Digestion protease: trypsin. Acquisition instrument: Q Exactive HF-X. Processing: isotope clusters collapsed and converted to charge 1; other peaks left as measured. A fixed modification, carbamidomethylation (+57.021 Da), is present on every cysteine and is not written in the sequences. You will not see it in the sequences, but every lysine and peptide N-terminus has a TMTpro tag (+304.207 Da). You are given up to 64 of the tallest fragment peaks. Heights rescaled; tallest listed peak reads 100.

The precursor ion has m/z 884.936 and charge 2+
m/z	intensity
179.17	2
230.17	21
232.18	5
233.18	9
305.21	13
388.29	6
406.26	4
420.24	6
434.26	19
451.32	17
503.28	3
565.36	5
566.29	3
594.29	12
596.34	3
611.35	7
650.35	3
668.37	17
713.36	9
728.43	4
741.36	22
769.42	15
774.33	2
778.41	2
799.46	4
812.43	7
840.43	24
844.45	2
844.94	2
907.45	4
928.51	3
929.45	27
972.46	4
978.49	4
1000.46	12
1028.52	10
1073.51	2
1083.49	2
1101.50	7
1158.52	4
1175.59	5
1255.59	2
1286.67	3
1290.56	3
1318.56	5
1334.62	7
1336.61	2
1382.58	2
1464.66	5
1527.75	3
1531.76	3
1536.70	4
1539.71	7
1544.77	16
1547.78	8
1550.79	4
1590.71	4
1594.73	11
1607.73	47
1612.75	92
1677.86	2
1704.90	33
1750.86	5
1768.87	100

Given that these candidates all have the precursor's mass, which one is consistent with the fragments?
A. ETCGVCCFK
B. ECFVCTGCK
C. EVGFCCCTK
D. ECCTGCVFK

Best fit: B
Matched b and y ions per candidate: 3 for A, 15 for B, 3 for C and 5 for D.

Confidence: very high
Peak assignments: 1768.87 (precursor), 929.45 (y5), 840.43 (b4), 741.36 (b3), 434.26 (b1), 668.37 (y3), 451.32 (y1), 769.42 (y4), 305.21 (tag ion), 594.29 (b2), 1000.46 (b5), 1028.52 (y6), 713.36 (a3), 611.35 (y2), 1101.50 (b6), 812.43 (a4), 1175.59 (y7), 1318.56 (b8), 1158.52 (b7), 406.26 (a1), 972.46 (a5), 566.29 (a2), 1290.56 (a8), 1073.51 (a6), 1083.49 (b6-H2O)